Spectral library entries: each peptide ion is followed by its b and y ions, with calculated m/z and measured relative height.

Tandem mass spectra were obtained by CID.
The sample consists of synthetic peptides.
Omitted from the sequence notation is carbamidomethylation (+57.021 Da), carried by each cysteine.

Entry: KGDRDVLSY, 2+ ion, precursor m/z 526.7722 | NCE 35
182.081 -> 21 y(1)
269.113 -> 51 y(2)
286.643 -> 2 b(5)²⁺
301.151 -> 8 b(3)
336.177 -> 5 b(6)²⁺
382.197 -> 4 y(3)
392.719 -> 62 b(7)²⁺
436.235 -> 100 b(8)²⁺
457.252 -> 4 b(4)
481.266 -> 5 y(4)
572.279 -> 22 b(5)
671.347 -> 21 b(6)
752.394 -> 15 y(6)
784.431 -> 64 b(7)
867.421 -> 4 y(7)
871.463 -> 11 b(8)
924.442 -> 46 y(8)

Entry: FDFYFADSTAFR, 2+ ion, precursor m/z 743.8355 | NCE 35
263.103 -> 6 b(2)
322.187 -> 9 y(2)
393.224 -> 10 y(3)
410.171 -> 23 b(3)
457.722 -> 4 y(8)²⁺
494.272 -> 12 y(4)
539.254 -> 2 y(9)²⁺
573.234 -> 20 b(4)
581.304 -> 20 y(5)
612.788 -> 16 y(10)²⁺
670.301 -> 2 y(11)²⁺
696.331 -> 42 y(6)
720.303 -> 26 b(5)
767.368 -> 78 y(7)
791.340 -> 15 b(6)
906.367 -> 12 b(7)
914.437 -> 100 y(8)
993.399 -> 6 b(8)
1077.500 -> 36 y(9)
1094.447 -> 5 b(9)
1165.484 -> 5 b(10)
1224.568 -> 12 y(10)
1312.552 -> 3 b(11)

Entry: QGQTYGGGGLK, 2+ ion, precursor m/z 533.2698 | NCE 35
314.146 -> 4 b(3)
431.261 -> 14 y(5)
440.730 -> 7 y(9)²⁺
488.283 -> 100 y(6)
651.346 -> 39 y(7)
752.394 -> 29 y(8)
880.452 -> 7 y(9)